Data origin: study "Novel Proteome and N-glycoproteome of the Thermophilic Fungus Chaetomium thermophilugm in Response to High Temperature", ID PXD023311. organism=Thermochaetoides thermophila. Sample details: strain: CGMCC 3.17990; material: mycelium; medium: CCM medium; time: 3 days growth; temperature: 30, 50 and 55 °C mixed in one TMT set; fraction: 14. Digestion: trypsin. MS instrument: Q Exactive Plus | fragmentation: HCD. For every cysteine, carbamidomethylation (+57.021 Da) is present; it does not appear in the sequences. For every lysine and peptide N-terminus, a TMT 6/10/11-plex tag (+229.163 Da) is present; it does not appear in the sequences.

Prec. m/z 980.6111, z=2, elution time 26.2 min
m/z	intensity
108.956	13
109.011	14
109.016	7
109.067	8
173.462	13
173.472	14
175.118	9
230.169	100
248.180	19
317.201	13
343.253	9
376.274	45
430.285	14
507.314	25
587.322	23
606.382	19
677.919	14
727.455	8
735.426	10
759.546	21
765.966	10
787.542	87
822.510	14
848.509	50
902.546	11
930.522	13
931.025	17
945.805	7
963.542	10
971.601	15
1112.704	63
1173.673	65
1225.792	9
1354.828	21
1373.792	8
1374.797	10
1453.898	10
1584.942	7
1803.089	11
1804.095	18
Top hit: SLKPLDIEVMK (high)
Mods: only the fixed ones | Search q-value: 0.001 | Species: Chaetomium thermophilum | Termini: one end was not made by the enzyme | Residues the ladder does not order: P4-L5
Fragment ions:
tag ion 230.169
b(3) 787.542
y(8) 1173.673
b(6) 1112.704
y(5) 848.509
y(1) 376.274
y(2) 507.314
a(3) 759.546
b(8) 1354.828
y(3) 606.382
precursor-H2O++ 971.601
b(2) 430.285
b(8)++ 677.919
y(10)++ 822.510
b(1) 317.201
y(4) 735.426
y(6) 963.542
y(9)++ 765.966
b(9) 1453.898
b(7) 1225.792
b(9)++ 727.455
b(10) 1584.942